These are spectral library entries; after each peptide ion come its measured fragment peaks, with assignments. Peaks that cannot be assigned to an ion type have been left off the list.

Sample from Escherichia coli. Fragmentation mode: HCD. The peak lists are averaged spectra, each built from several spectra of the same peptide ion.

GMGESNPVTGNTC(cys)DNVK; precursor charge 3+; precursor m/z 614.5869
129.103=39 "y1-H2O"
130.087=12 "y1-NH3"
147.113=22 "y1"
159.076=14 "internal-TG"
161.075=64 "a2"
169.134=40 "internal-PV-CO"
187.072=28 "internal-GE"
189.070=32 "b2"
197.128=17 "internal-PV"
202.082=12 "internal-SN"
246.090=11 "b3"
298.176=11 "internal-PVT"
360.223=10 "y3"
558.195=16 "b6-H2O"
559.182=14 "b6-NH3"
576.206=15 "b6"
625.267=11 "y11-NH3 2+"
633.777=27 "y11 2+"
697.260=16 "y5"
798.309=17 "y6"
912.351=12 "y7"
969.376=42 "y8"
1053.394=15 "y9-NH3"
1070.425=100 "y9"
1169.490=11 "y10"
1266.546=28 "y11"
Conf.: 0.99